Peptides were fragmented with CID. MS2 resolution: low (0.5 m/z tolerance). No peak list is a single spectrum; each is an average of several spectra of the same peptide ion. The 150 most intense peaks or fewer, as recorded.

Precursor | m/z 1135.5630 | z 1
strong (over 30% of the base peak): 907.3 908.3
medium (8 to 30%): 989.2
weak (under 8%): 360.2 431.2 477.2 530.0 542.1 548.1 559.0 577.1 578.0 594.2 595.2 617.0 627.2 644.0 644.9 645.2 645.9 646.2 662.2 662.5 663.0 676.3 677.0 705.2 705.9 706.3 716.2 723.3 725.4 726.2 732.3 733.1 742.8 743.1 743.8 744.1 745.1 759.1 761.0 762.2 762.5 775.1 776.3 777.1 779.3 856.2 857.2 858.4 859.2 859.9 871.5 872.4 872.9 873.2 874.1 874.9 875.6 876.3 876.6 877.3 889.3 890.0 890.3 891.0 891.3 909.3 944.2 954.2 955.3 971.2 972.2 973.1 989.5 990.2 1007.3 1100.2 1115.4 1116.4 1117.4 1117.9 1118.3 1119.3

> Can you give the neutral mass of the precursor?
(m/z − 1.00728) × 1 = 1134.556 Da.

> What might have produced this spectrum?
LDPSEYANVK [99%]

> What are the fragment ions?
y(5) = 594.2, y(8) = 907.3, b(9) = 989.2, precursor-H2O = 1117.4, y(5) 13C = 595.2, y(8) 13C = 908.3

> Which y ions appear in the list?
y5 and y8.

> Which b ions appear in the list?
b9.